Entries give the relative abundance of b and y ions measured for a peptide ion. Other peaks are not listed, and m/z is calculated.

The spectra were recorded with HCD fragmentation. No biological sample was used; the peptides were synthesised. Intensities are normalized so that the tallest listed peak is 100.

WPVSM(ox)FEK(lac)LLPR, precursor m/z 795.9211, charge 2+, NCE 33
175.119,100 = y1 / 272.172,31 = y2 /
284.139,13 = b2 / 383.208,14 = b3 /
385.256,10 = y3 / 498.340,5 = y4 /
698.456,8 = y5 / 702.881,17 = y11^2 /
827.499,13 = y6 / 1121.602,6 = y8 /
1208.634,28 = y9 / 1307.703,11 = y10 /
1404.755,8 = y11

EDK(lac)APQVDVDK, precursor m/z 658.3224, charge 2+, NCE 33
147.113,5 = y1 / 245.077,2 = b2 /
262.140,8 = y2 / 361.208,6 = y3 /
400.711,10 = y7^2 / 436.230,1 = y8^2 /
445.193,26 = b3 / 476.235,16 = y4 /
516.230,2 = b4 / 536.288,1 = y9^2 /
575.304,13 = y5 / 703.362,5 = y6 /
741.341,1 = b6 / 800.415,100 = y7 /
871.452,28 = y8 / 1071.568,3 = y9 /
1186.595,1 = y10

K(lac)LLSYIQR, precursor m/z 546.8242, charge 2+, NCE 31
175.119,10 = y1 / 290.166,1 = y4^2 /
303.178,7 = y2 / 314.207,31 = b2 /
390.224,1 = y6^2 / 416.262,7 = y3 /
427.292,15 = b3 / 446.766,1 = y7^2 /
514.324,1 = b4 / 579.325,12 = y4 /
666.357,50 = y5 / 677.387,1 = b5 /
779.441,100 = y6 / 790.471,1 = b6 /
892.525,23 = y7 / 918.529,1 = b7

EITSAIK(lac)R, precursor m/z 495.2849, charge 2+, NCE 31
175.119,27 = y1 / 243.134,23 = b2 /
323.698,5 = y5^2 / 344.182,3 = b3 /
374.222,13 = y6^2 / 375.235,31 = y2 /
408.229,1 = b7^2 / 430.764,1 = y7^2 /
488.319,44 = y3 / 559.356,46 = y4 /
646.388,60 = y5 / 747.436,100 = y6 /
860.520,3 = y7

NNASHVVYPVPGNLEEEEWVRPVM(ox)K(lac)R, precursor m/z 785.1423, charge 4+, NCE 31
175.119,20 = y1 / 240.135,1 = y5^3 /
311.173,1 = y4^2 / 325.192,1 = y7^3 /
361.683,2 = b7^2 / 430.233,1 = y9^3 /
437.750,1 = y6^2 / 443.214,16 = b8^2 /
473.247,1 = y10^3 / 491.741,33 = b9^2 /
524.221,5 = b5 / 541.275,13 = b10^2 /
559.275,8 = y12^3 / 618.312,3 = b12^2 /
621.339,1 = y4 / 623.290,23 = b6 /
644.845,1 = y9^2 / 686.342,48 = y16^3 /
709.366,3 = y10^2 / 718.392,2 = y5 /
722.358,37 = b7 / 731.875,5 = b14^2 /
773.888,17 = y11^2 / 796.397,1 = b15^2 /
807.393,5 = b21^3 / 838.409,33 = y12^2 /
860.918,1 = b16^2 / 885.421,66 = b8 /
894.951,10 = y13^2 / 951.973,9 = y14^2 /
973.561,4 = y7 / 980.483,18 = y15^2 /
982.474,4 = b9 / 988.483,6 = b25^3 /
1029.010,100 = y16^2 / 1078.544,4 = y17^2 /
1081.542,29 = b10 / 1127.070,7 = y18^2 /
1159.641,1 = y8 / 1308.646,1 = b23^2 /
1675.811,1 = y12

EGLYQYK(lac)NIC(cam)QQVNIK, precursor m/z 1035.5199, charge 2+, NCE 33
147.113,38 = y1 / 187.071,65 = b2 /
260.197,31 = y2 / 300.155,86 = b3 /
374.240,100 = y3 / 463.219,25 = b4 /
473.308,60 = y4 / 591.277,15 = b5 /
601.367,34 = y5 / 729.425,26 = y6 /
754.341,13 = b6 / 954.457,10 = b7 /
1068.500,9 = b8 / 1181.584,8 = b9

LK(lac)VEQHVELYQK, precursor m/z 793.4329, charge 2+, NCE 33
147.113,31 = y1 / 275.171,20 = y2 /
314.207,100 = b2 / 404.222,7 = b6^2 /
413.276,27 = b3 / 438.235,32 = y3 /
453.756,7 = b7^2 / 518.277,17 = b8^2 /
542.318,9 = b4 / 551.319,18 = y4 /
636.833,13 = y10^2 / 680.361,30 = y5 /
736.891,21 = y11^2 / 779.430,31 = y6 /
807.436,23 = b6 / 906.504,24 = b7 /
916.489,28 = y7 / 1035.547,52 = b8 /
1044.547,9 = y8 / 1148.631,33 = b9 /
1173.590,47 = y9 / 1272.658,55 = y10 /
1311.694,22 = b10

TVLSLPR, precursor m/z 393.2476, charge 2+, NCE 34
175.119,95 = y1 / 201.123,19 = b2 /
236.648,2 = y4^2 / 272.172,32 = y2 /
314.207,21 = b3 / 385.256,2 = y3 /
472.288,26 = y4 / 585.372,100 = y5 /
684.440,6 = y6

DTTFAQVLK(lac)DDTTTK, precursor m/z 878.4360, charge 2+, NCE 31
147.113,28 = y1 / 217.082,23 = b2 /
248.160,11 = y2 / 318.130,13 = b3 /
349.208,10 = y3 / 440.717,1 = y7^2 /
450.256,17 = y4 / 536.235,15 = b5 /
565.283,24 = y5 / 664.294,4 = b6 /
680.310,27 = y6 / 704.336,2 = b12^2 /
763.362,11 = b7 / 805.383,4 = b14^2 /
876.446,2 = b8 / 880.426,100 = y7 /
993.510,49 = y8 / 1092.578,22 = y9 /
1220.637,12 = y10 / 1291.674,7 = y11 /
1306.616,2 = b11 / 1407.664,1 = b12

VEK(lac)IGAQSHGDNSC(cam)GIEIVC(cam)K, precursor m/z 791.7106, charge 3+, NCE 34
147.113,34 = y1 / 229.118,33 = b2 /
429.234,100 = b3 / 1294.577,10 = y11

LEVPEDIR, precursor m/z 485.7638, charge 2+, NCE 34
175.119,21 = y1 / 243.134,92 = b2 /
288.203,84 = y2 / 315.166,26 = y5^2 /
342.202,2 = b3 / 364.701,1 = y6^2 /
403.230,9 = y3 / 532.273,9 = y4 /
629.325,100 = y5 / 728.394,38 = y6 /
857.436,12 = y7

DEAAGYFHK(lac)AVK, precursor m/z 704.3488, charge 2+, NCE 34
147.113,42 = y1 / 245.077,100 = b2 /
246.181,13 = y2 / 316.114,50 = b3 /
317.218,10 = y3 / 401.235,6 = y6^2 /
444.173,5 = b5 / 511.277,16 = y8^2 /
517.334,18 = y4 / 546.795,22 = y9^2 /
582.314,13 = y10^2 / 654.393,25 = y5 /
801.462,31 = y6 / 964.525,13 = y7 /
1021.547,52 = y8 / 1091.479,8 = b9 /
1092.584,32 = y9 / 1162.516,8 = b10 /
1163.621,13 = y10

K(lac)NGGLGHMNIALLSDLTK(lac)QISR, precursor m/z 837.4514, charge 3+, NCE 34
175.119,32 = y1 / 262.151,30 = y2 /
315.166,20 = b2 / 352.208,2 = y5^2 /
368.690,3 = b7^2 / 375.235,16 = y3 /
434.211,6 = b8^2 / 491.232,37 = b9^2 /
503.294,28 = y4 / 547.774,16 = b10^2 /
583.293,27 = b11^2 / 599.315,3 = b6 /
639.835,9 = b12^2 / 703.410,31 = y5 /
736.374,7 = b7 / 804.457,64 = y6 /
867.414,11 = b8 / 917.541,44 = y7 /
981.457,20 = b9 / 1032.568,42 = y8 /
1094.541,16 = b10 / 1119.600,100 = y9 /
1165.578,36 = b11 / 1168.618,4 = b21^2 /
1232.684,46 = y10 / 1278.662,19 = b12 /
1345.769,18 = y11 / 1416.806,12 = y12